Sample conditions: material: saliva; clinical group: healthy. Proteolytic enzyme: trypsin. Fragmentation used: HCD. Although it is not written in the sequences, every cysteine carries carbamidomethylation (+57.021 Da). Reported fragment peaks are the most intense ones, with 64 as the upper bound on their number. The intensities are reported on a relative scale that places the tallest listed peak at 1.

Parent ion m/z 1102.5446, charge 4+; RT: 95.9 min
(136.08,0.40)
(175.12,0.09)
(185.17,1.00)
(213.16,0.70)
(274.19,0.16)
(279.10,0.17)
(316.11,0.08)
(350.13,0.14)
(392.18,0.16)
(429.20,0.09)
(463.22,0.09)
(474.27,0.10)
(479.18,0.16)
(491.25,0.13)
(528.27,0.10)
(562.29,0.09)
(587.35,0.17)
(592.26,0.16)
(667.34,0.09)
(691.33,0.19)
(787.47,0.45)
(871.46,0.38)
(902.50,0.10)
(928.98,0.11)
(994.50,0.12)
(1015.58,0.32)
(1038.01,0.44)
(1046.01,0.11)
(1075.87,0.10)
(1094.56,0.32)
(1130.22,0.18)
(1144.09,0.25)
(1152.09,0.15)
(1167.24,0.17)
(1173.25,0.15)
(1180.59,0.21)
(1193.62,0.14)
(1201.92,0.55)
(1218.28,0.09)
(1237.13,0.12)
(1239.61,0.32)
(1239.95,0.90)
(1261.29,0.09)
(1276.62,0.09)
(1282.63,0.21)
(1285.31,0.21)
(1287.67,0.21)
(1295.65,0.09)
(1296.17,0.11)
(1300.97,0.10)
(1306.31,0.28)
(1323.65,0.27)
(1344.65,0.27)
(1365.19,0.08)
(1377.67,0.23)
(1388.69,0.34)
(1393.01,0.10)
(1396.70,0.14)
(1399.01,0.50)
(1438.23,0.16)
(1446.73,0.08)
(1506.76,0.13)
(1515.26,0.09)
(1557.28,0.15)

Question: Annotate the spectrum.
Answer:
175.12  y_1 +R
274.19  y_2 +V
474.27  y_4 +AE
587.35  y_5 +I
787.47  y_7 +SI
902.50  y_8 +D
1015.58  y_9 +L
871.46  y_15++
928.98  y_16++ +D
994.50  y_17++ +M
1038.01  y_18++ +S
1094.56  y_19++ +L
1144.09  y_20++ +V
1193.62  y_21++ +V
1237.13  y_22++ +S
1287.67  y_23++ +T
1388.69  y_25++ +SD
1438.23  y_26++ +V
1506.76  y_27++ +H
1557.28  y_28++ +T
1130.22  y_30+++ +M[Oxidation]Q
1201.92  y_32+++ +SQ
1239.61  y_33+++ +L
1282.63  y_34+++ +E
1306.31  y_35+++ +A
1344.65  y_36+++ +D
1399.01  y_37+++ +Y
213.16  b_2 +VL
491.25  b_4 +YD
562.29  b_5 +A
691.33  b_6 +E
185.17  a_2
279.10  int(YD)
316.11  int(DAE)
350.13  int(YDA)
392.18  int(LYD)
429.20  int(DAEL)
463.22  int(LYDA)
479.18  int(YDAE)
136.08  imm(Y)
1239.95  y_33+++ M+1

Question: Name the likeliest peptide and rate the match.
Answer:
* VLYDAELSQM[Oxidation]QTHVSDTSVVLSMDNNRNLDLDSIIAEVR: 0.99

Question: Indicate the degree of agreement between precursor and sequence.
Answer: Calculation gives m/z 1102.5415, hence an error of +2.8 ppm.

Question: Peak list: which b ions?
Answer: b2, b4, b5 and b6.